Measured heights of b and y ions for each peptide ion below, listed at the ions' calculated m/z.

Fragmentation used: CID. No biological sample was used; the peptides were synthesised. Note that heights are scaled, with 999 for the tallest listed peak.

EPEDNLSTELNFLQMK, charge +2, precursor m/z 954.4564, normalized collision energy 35
278.153 35 y(2)
406.212 139 y(3)
471.172 12 b(4)
519.296 221 y(4)
585.215 12 b(5)
662.352 81 y(11)(2+)
666.364 244 y(5)
698.299 58 b(6)
719.374 12 y(12)(2+)
776.887 35 y(13)(2+)
780.407 534 y(6)
785.331 35 b(7)
841.409 128 y(14)(2+)
886.379 35 b(8)
889.935 58 y(15)(2+)
893.491 500 y(7)
1015.421 46 b(9)
1022.534 360 y(8)
1123.582 465 y(9)
1128.505 46 b(10)
1210.614 999 y(10)
1242.548 35 b(11)
1323.698 209 y(11)
1389.617 23 b(12)
1437.741 70 y(12)
1502.701 35 b(13)
1552.768 35 y(13)
1630.760 23 b(14)
1761.800 12 b(15)

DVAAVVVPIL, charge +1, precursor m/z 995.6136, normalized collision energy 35
342.239 10 y(3)
357.177 40 b(4)
441.307 30 y(4)
456.245 130 b(5)
540.376 20 y(5)
555.314 480 b(6)
654.382 999 b(7)
751.435 20 b(8)
864.519 120 b(9)

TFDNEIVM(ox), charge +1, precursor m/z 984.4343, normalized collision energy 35
364.150 20 b(3)
378.206 80 y(3)
478.193 40 b(4)
507.248 50 y(4)
607.236 310 b(5)
621.291 70 y(5)
720.320 769 b(6)
736.318 90 y(6)
819.388 999 b(7)
883.387 10 y(7)

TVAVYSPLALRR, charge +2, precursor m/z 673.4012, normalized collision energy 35
201.123 264 b(2)
272.160 620 b(3)
331.220 34 y(2)
363.243 149 y(6)(2+)
371.229 172 b(4)
406.759 253 y(7)(2+)
444.304 80 y(3)
488.290 299 y(8)(2+)
515.341 103 y(4)
534.292 172 b(5)
537.825 368 y(9)(2+)
573.343 999 y(10)(2+)
586.345 80 b(11)(2+)
621.324 57 b(6)
622.877 218 y(11)(2+)
628.425 92 y(5)
718.377 34 b(7)
725.478 551 y(6)
812.510 482 y(7)
831.461 23 b(8)
902.498 23 b(9)
975.573 574 y(8)
1015.582 34 b(10)
1074.642 115 y(9)
1145.679 184 y(10)
1171.683 666 b(11)

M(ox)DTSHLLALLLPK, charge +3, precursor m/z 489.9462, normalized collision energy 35
244.166 250 y(2)
292.213 125 y(5)(2+)
294.608 83 b(5)(2+)
327.731 125 y(6)(2+)
351.150 291 b(6)(2+)
357.250 250 y(3)
384.273 125 y(7)(2+)
407.692 291 b(7)(2+)
440.815 166 y(8)(2+)
443.210 208 b(8)(2+)
470.334 583 y(4)
499.752 83 b(9)(2+)
509.345 42 y(9)(2+)
552.861 458 y(10)(2+)
556.294 166 b(10)(2+)
583.418 375 y(5)
588.208 333 b(5)
603.384 583 y(11)(2+)
612.836 42 b(11)(2+)
654.455 999 y(6)
661.363 749 b(12)(2+)
701.292 125 b(6)
767.539 458 y(7)

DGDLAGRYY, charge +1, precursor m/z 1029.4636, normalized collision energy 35
472.204 10 b(5)
558.267 10 y(4)
629.304 10 y(5)
685.326 70 b(7)
742.388 749 y(6)
848.390 80 b(8)
857.415 40 y(7)
914.437 999 y(8)

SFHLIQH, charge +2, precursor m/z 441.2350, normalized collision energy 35
156.077 370 y(1)
235.108 50 b(2)
243.129 30 b(4)(2+)
255.655 20 y(4)(2+)
284.135 40 y(2)
324.185 999 y(5)(2+)
363.700 40 b(6)(2+)
372.167 210 b(3)
397.219 230 y(3)
485.251 120 b(4)
510.303 260 y(4)
598.335 110 b(5)
647.362 190 y(5)
726.393 180 b(6)

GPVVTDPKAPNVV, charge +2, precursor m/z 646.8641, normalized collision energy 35
254.150 70 b(3)
314.195 30 y(6)(2+)
353.218 110 b(4)
428.250 220 y(4)
433.243 40 b(9)(2+)
454.266 120 b(5)
470.759 20 y(9)(2+)
481.769 210 b(10)(2+)
499.287 300 y(5)
520.293 10 y(10)(2+)
538.790 120 b(11)(2+)
569.293 370 b(6)
569.827 100 y(11)(2+)
588.325 999 b(12)(2+)
618.353 40 y(12)(2+)
627.382 20 y(6)
724.435 679 y(7)
794.441 40 b(8)
839.462 150 y(8)
865.478 150 b(9)
940.510 360 y(9)
962.531 10 b(10)
1039.578 130 y(10)
1076.573 80 b(11)
1138.647 10 y(11)

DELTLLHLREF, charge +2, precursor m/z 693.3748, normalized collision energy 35
245.077 170 b(2)
295.129 10 y(2)
351.190 50 y(5)(2+)
358.161 120 b(3)
407.732 60 y(6)(2+)
411.721 20 b(7)(2+)
451.230 410 y(3)
459.209 160 b(4)
464.274 40 y(7)(2+)
514.798 270 y(8)(2+)
546.314 340 b(9)(2+)
564.314 509 y(4)
571.340 559 y(9)(2+)
572.293 120 b(5)
610.835 679 b(10)(2+)
635.861 390 y(10)(2+)
685.377 90 b(6)
701.373 999 y(5)
814.457 869 y(6)
822.436 260 b(7)
927.541 410 y(7)
935.520 240 b(8)
1028.589 290 y(8)
1091.621 90 b(9)
1141.673 60 y(9)
1220.663 10 b(10)

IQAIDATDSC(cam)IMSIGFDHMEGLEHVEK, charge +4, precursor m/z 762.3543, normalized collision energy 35
242.150 30 b(2)
313.187 50 b(3)
314.163 20 y(8)(3+)
375.224 10 y(3)
426.271 50 b(4)
512.283 30 y(4)
541.298 20 b(5)
576.607 10 y(15)(3+)
604.790 40 y(10)(2+)
612.335 50 b(6)
620.287 80 y(16)(3+)
641.325 20 y(5)
657.982 40 y(17)(3+)
662.304 30 y(11)(2+)
711.325 60 y(18)(3+)
713.383 20 b(7)
735.838 110 y(12)(2+)
740.336 50 y(19)(3+)
754.409 40 y(6)
811.431 30 y(7)
812.361 70 y(21)(3+)
820.891 180 y(14)(2+)
828.410 30 b(8)
836.040 70 y(22)(3+)
864.406 450 y(15)(2+)
874.382 270 y(23)(3+)
891.398 10 b(24)(3+)
912.077 230 y(24)(3+)
915.442 10 b(9)
929.927 789 y(16)(2+)
935.756 999 y(25)(3+)
940.473 20 y(8)
967.435 30 b(26)(3+)
978.442 40 y(26)(3+)
986.469 250 y(17)(2+)
988.448 20 b(18)(2+)
1066.484 80 y(18)(2+)
1071.514 10 y(9)
1075.472 60 b(10)
1110.000 70 y(19)(2+)
1167.514 70 y(20)(2+)
1188.557 70 b(11)
1218.037 40 y(21)(2+)
1253.556 30 y(22)(2+)

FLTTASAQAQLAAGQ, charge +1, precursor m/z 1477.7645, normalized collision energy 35
459.256 20 y(5)
587.315 70 y(6)
658.352 80 y(7)
692.361 20 b(7)
786.410 130 y(8)
820.420 140 b(8)
857.448 70 y(9)
891.457 130 b(9)
944.480 120 y(10)
1015.517 50 y(11)
1019.516 260 b(10)
1116.564 100 y(12)
1132.600 659 b(11)
1203.637 639 b(12)
1217.612 90 y(13)
1274.674 999 b(13)
1331.695 539 b(14)

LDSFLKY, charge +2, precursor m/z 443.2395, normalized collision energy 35
182.081 380 y(1)
229.118 500 b(2)
310.176 160 y(2)
316.150 70 b(3)
329.184 30 y(5)(2+)
352.703 40 b(6)(2+)
386.697 60 y(6)(2+)
423.260 200 y(3)
463.219 50 b(4)
570.329 120 y(4)
576.303 210 b(5)
657.361 999 y(5)
704.398 300 b(6)
772.388 200 y(6)

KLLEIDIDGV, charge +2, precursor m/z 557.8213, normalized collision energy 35
175.108 60 y(2)
242.186 20 b(2)
290.135 150 y(3)
355.270 120 b(3)
403.219 50 y(4)
470.771 20 b(8)(2+)
484.313 250 b(4)
499.282 140 b(9)(2+)
518.246 649 y(5)
597.397 999 b(5)
631.330 160 y(6)
712.424 140 b(6)
760.372 100 y(7)
825.508 340 b(7)
873.456 30 y(8)
940.535 240 b(8)
997.556 160 b(9)

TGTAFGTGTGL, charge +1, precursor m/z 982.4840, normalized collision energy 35
448.240 102 y(5)
478.230 41 b(5)
505.262 632 y(6)
535.251 102 b(6)
636.299 285 b(7)
652.330 999 y(7)
693.320 102 b(8)
723.367 306 y(8)
794.368 367 b(9)
824.415 143 y(9)
851.389 122 b(10)
881.436 61 y(10)